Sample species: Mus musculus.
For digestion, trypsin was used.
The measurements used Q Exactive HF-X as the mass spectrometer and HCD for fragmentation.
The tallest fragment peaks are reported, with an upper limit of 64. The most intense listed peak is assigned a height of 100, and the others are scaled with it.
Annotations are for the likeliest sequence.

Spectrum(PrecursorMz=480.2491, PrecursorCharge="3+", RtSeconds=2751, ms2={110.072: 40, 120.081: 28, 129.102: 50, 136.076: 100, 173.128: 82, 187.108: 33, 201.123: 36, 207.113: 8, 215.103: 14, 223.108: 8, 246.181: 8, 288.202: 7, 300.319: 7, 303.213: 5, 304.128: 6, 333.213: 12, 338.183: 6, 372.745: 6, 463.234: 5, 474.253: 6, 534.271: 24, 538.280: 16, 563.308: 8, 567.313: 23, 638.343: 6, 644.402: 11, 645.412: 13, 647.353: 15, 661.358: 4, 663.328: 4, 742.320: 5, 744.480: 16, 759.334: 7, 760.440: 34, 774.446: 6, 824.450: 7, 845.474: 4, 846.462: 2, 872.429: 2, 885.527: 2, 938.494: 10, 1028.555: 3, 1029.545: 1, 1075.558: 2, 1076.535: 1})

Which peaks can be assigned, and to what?
110.07 immonium H, 120.08 immonium F, 129.10 y1-H2O+, 136.08 immonium Y, 187.11 int. SV, 223.11 a2+, 246.18 y2+, 333.21 y3+, 338.18 int. SIH, 538.28 y10++, 567.31 y5+, 638.34 y12++, 742.32 b7-NH3+, 759.33 b7+, 824.45 y8+, 872.43 b8+, 938.49 y9+, 1075.56 y10+

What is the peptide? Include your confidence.
YSIHNSGISFSVK (almost certain)
Probable second peptide in the scan: TVLIACNVK (2+), giving 201.12 b2+, 463.23 y4+, 534.27 y5+, 647.35 y6+, 760.44 y7+